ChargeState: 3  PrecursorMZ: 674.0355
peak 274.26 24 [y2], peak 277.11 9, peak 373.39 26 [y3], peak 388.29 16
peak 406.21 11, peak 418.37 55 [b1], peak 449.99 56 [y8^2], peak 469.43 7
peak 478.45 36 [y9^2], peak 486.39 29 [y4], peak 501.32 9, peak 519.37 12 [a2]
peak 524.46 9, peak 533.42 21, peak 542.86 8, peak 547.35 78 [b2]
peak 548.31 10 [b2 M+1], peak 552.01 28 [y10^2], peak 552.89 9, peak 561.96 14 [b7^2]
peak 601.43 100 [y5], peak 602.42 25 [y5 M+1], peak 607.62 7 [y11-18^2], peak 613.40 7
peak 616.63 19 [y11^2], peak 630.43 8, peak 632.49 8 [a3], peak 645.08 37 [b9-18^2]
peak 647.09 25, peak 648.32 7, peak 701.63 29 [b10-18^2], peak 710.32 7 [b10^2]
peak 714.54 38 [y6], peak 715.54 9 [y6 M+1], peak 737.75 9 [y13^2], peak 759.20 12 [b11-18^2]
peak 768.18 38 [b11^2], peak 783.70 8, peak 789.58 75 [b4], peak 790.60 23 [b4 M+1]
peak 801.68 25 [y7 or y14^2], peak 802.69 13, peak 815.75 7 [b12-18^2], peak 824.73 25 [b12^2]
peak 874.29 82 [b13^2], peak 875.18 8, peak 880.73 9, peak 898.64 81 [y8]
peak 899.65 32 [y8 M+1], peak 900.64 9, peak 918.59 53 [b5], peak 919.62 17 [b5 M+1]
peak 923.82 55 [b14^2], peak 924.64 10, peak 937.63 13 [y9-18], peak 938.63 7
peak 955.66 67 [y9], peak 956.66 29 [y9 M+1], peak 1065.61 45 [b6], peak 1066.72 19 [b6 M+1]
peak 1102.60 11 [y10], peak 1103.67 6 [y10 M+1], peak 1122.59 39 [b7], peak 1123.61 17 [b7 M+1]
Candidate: (+304.21)-IELEEM(+15.99)GPSLDLVVR (99%)
Chemical formula: C81[13C]7H150N21[15N]O29S | Theoretical neutral mass: 2019.0865 Da | Mass error: -0.9 ppm | Matched intensity: 87% | Bond coverage: 12 of 14 | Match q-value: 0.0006 | Precursor neutral mass: 2019.085 Da | Order not shown by the fragments: L3-E4, P8-S9

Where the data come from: Sampled organism(s): Rattus rattus. Conditions of this sample: material: INS-1E insulinoma cells; strain: INS-1E. Protease: trypsin. Recorded with CID fragmentation (instrument: LTQ Orbitrap Velos). Fragment masses are of low resolution, good to about 0.5 m/z.